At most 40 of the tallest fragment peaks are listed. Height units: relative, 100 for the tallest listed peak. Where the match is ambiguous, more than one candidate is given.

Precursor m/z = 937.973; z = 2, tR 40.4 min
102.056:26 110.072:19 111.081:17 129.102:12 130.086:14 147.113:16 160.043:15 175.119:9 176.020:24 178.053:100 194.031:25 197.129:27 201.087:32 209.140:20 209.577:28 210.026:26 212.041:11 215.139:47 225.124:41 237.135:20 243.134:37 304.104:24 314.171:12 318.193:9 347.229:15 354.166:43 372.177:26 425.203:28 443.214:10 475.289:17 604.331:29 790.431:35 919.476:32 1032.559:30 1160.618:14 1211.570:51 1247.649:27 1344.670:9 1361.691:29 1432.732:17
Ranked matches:
1. ELEAANSQLESVEQTVK (99%)
Modified residues: none
Formula: C78H131N21O32
Monoisotopic mass: 1873.9269 Da
Explained intensity: 59%
Bonds covered: 13 of 16
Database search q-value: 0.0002
Measured neutral mass: 1873.931 Da
Stretches of unproven order: E1-L2, S11-V12, T15-V16
Interpreted peaks: 102.056 (a1); 129.102 (y1-H2O); 130.086 (y1-NH3); 147.113 (y1); 201.087 (int(EA)); 215.139 (a2); 225.124 (b2-H2O); 243.134 (b2); 314.171 (int(LEA)); 347.229 (y3); 354.166 (b3-H2O); 372.177 (b3); 425.203 (b4-H2O); 443.214 (b4); 475.289 (y4); 604.331 (y5); 790.431 (y7); 919.476 (y8); 1032.559 (y9); 1160.618 (y10); 1247.649 (y11); 1344.670 (y12-NH3); 1361.691 (y12); 1432.732 (y13)

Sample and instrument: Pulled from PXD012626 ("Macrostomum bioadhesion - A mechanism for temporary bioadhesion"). Taxon: Macrostomum lignano. Sample details: strain: DV1; material: tail tissue; extract: deglycosylated. Cleavage enzyme: trypsin. Instrument: Q Exactive (fragmentation by HCD).